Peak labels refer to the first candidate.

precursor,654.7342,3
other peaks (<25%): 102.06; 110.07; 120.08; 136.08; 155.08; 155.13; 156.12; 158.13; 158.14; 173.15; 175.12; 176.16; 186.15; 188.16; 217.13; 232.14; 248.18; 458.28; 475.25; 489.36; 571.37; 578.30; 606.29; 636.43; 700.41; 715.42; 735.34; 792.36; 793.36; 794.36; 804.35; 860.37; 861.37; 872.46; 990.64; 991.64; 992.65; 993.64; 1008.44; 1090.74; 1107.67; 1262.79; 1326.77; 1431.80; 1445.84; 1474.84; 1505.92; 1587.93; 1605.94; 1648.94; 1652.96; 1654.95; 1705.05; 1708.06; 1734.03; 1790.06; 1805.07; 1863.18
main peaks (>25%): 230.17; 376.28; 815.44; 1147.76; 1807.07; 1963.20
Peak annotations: 376.28 y1 +K[+229.1629]; 489.36 y2 +L; 636.43 y3 +F; 1090.74 y5 +PK[+229.1629]; 1147.76 y6 +G; 1262.79 y7 +D; 458.28 b1 +[+229.1629]-K[+100.0160]; 571.37 b2 +L; 700.41 b3 +E; 815.44 b4 +D; 872.46 b5 +G; 1326.77 b7 +PK[+229.1629]; 102.06 imm. E; 120.08 imm. F; 230.17 intact tag
Suggested sequence: [+229.1629]-K[+100.0160]LEDGPK[+229.1629]FLK[+229.1629] (0.90)
Modifications: a TMT 6/10/11-plex tag on the N-terminus, succinylation on K1, a TMT 6/10/11-plex tag on K7 and a TMT 6/10/11-plex tag on K10
Calculated monoisotopic mass: 1961.1806 Da
Cleavages seen: 8 of 9

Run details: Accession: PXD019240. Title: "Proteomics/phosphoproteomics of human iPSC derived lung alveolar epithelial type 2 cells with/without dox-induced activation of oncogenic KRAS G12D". The sample originates from Homo sapiens. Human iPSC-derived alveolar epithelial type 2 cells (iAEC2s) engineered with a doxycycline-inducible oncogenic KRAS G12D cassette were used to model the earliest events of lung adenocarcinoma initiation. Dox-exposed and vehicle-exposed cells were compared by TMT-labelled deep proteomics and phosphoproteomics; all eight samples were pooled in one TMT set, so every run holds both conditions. Recorded for this sample: strain: iPSC line with NKX2-1 GFP and SFTPC tdTomato reporters; material: iPSC-derived alveolar epithelial type 2 cells; genotype: doxycycline-inducible KRAS G12D in AAVS1; extract: whole proteome; tmt mix: doxycycline vs vehicle. Enzymatic digestion was performed using trypsin. Note that the instrument was Q Exactive HF-X. Note that fragments of known charge are reported as if singly charged.